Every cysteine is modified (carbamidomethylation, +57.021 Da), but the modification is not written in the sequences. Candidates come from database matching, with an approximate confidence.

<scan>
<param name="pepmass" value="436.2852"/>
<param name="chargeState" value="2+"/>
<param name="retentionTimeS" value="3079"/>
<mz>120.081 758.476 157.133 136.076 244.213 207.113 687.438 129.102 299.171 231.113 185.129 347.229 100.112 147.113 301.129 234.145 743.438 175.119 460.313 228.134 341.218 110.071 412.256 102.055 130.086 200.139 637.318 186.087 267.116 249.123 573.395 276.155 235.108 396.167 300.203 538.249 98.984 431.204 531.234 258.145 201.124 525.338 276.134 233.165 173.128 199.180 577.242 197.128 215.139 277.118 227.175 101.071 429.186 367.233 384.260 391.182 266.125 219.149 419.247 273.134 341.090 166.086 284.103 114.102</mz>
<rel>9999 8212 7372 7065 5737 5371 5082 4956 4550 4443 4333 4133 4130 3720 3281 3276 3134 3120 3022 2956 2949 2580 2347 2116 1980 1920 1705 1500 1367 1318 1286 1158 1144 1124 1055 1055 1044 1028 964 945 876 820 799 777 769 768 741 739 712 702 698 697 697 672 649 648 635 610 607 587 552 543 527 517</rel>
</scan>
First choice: IANIILSK, probability 99%
Mods: none
Bonds covered: 7 of 7
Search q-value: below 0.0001
Precursor neutral mass: 870.556 Da
Order not fixed by the main ion series: none
Matched peaks: y1-H2O = 129.102, y1-NH3 = 130.086, y1 = 147.113, a2 = 157.133, b2 = 185.129, y2 = 234.145, b3 = 299.171, int(NII) = 341.218, y3 = 347.229, a4 = 384.260, b4 = 412.256, y4 = 460.313, b5 = 525.338, y5 = 573.395, y6 = 687.438, y7 = 758.476

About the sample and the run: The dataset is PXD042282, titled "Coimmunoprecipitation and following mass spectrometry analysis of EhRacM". In terms of species, the sample is from Entamoeba histolytica HM-1:IMSS. Sample details: strain: HM-1:IMSS; material: trophozoites; genotype: HA-EhRacM overexpression; treatment: DSP crosslinking; medium: BIS medium; extract: anti-HA co-immunoprecipitation eluate. Peptides were produced with trypsin as the protease. Measured on Orbitrap Fusion Lumos.